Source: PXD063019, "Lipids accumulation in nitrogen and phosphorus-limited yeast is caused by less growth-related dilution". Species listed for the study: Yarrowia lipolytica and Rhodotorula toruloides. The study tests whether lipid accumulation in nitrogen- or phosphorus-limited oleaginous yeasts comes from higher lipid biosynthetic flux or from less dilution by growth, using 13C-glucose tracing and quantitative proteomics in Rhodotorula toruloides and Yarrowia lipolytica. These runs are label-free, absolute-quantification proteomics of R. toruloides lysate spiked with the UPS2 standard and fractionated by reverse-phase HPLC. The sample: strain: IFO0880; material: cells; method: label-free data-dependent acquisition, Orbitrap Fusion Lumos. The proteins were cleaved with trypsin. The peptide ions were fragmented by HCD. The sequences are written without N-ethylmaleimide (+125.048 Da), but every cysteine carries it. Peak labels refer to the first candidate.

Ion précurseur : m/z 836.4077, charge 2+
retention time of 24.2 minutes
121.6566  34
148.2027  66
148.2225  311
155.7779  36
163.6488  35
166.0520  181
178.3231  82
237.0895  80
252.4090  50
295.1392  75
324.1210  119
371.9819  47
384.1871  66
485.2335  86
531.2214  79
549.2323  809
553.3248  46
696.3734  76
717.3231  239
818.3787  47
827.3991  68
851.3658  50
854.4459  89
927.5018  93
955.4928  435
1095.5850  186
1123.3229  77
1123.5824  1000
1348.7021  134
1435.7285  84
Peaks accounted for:
166.0520	y1
237.0895	y2
324.1210	y3
384.1871	QPSA internal
485.2335	y6-CH4SO
531.2214	y6-H2O
549.2323	y6
696.3734	b7
717.3231	y8
818.3787	y9
827.3991	precursor-H2O++
854.4459	b9
927.5018	a10
955.4928	b10
1095.5850	a12
1123.5824	b12
1348.7021	b15
1435.7285	b16
Sequence: VGRQPSASATPAPGASAM(ox)
P(correct): 90%
Next best: none found
Formula: C68H114N22O25S; Calculated mass: 1670.8046 Da; Matched intensity: 81%; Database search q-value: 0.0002; Neutral mass: 1670.801 Da; Termini: one end was not made by the enzyme